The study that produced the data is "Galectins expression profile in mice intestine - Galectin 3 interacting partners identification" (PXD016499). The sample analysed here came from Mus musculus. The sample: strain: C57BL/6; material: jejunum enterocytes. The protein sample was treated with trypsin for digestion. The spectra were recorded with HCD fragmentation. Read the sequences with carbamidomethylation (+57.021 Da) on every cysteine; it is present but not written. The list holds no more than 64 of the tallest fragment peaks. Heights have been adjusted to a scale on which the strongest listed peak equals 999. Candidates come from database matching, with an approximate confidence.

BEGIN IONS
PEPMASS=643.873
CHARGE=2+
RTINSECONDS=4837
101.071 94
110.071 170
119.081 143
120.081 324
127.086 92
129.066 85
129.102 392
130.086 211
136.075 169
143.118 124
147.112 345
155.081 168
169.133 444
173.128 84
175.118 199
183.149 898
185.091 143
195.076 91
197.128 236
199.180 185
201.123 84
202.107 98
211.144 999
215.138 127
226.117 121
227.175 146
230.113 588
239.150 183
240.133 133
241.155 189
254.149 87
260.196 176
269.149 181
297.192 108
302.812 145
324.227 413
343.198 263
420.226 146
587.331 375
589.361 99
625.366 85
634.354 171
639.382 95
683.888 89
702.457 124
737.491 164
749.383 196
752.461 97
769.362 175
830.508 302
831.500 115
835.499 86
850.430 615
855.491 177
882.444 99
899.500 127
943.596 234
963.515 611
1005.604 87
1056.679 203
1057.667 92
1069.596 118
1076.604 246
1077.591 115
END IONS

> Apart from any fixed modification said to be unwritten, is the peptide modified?
No, nothing to report.

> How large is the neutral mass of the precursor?
By the relation M = (m/z − 1.00728) × 2, M is 1285.731 Da.

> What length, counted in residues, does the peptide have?
11 residues in total.

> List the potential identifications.
LPLLTDTLCLK [secure]

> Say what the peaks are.
147.11: y1
260.20: y2
420.23: y3
634.35: y5
749.38: y6
850.43: y7
963.52: y8
1076.60: y9
587.33: y10^2
211.14: b2
324.23: b3
129.10: y1-H2O
130.09: y1-NH3
183.15: a2
Likely interfering peptide: TQLIQLSTLLR (2+, m/z 643.40): y1 175.12, b2 230.11, b3 343.20, y5 589.36, y7 830.51, y8 943.60, y9 1056.68